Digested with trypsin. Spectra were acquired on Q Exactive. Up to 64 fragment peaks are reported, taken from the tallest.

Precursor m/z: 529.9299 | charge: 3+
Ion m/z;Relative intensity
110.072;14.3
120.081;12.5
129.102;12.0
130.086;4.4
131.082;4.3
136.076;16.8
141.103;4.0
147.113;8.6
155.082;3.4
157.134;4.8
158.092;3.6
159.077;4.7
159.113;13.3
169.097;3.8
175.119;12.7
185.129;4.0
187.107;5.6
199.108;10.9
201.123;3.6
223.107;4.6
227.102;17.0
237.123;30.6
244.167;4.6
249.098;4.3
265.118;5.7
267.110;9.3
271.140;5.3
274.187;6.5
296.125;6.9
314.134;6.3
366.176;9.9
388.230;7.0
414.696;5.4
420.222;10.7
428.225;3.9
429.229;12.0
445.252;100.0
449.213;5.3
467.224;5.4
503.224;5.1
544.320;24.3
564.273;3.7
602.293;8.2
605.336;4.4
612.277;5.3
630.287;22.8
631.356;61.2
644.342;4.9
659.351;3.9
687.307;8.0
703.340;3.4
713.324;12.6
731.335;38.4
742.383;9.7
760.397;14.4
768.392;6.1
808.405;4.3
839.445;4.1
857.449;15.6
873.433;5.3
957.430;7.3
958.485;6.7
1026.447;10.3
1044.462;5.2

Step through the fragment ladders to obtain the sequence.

Neutral precursor mass: 1586.768 Da, from m/z 529.9299 at charge 3+.

y series, read from the C-terminus, beginning at water plus a proton (19.018):
y1 175.119: +156.101 = R
y2 274.187: +99.068 = V
y3 388.230: +114.043 = N
y4 445.252: +57.022 = G
y5 544.320: +99.068 = V
y6 631.356: +87.036 = S
y7 760.397: +129.041 = E
y8 857.449: +97.052 = P
y9 958.485: +101.036 = T
The last y ion falls 629.29 short of MH+, which corresponds to a gap, left open

b series, N-terminal end first, starting from the mass of a proton (1.007):
b2 265.118: +264.111 = possibly T + Y
b? 630.287: +365.169 = a gap, left open
b? 731.335: +101.048 = T
b? 957.430: +226.095 = possibly E + P
b? 1044.462: +87.032 = S

The steps fix [264.111 Da][365.169 Da]TPESVGNVR, where a mass stands for residues that they leave open.

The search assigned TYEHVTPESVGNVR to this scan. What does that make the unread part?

TY accounts for the 264.111 gap (calc. 264.111).
EHV accounts for the 365.169 gap (calc. 365.170).
Whole peptide: calculated 1586.769 Da, measured 1586.768.

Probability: 99%
Fragment annotation: 175.12 [y1 +R] | 274.19 [y2 +V] | 388.23 [y3 +N] | 445.25 [y4 +G] | 544.32 [y5 +V] | 631.36 [y6 +S] | 760.40 [y7 +E] | 857.45 [y8 +P] | 429.23 [y8++] | 958.49 [y9 +T] | 265.12 [b2 +TY] | 630.29 [b5 +EHV] | 731.34 [b6 +T] | 366.18 [b6++] | 414.70 [b7++ +P] | 957.43 [b8 +E] | 1044.46 [b9 +S] | 158.09 [y1-NH3] | 428.23 [y4-NH3] | 742.38 [y7-H2O] | 839.45 [y8-H2O] | 420.22 [y8-H2O++] | 612.28 [b5-H2O] | 713.32 [b6-H2O] | 1026.45 [b9-H2O] | 237.12 [a2] | 602.29 [a5] | 703.34 [a6] | 159.11 [internal-SV-CO] | 169.10 [internal-SV-H2O] | 187.11 [internal-SV] | 199.11 [internal-TP] | 201.12 [internal-VT] | 227.10 [internal-PE] | 249.10 [internal-EH-H2O] | 267.11 [internal-EH] | 271.14 [internal-VGN] | 296.13 [internal-PES-H2O] | 314.13 [internal-PES] | 467.22 [internal-EHVT] | 110.07 [Imm-H] | 136.08 [Imm-Y]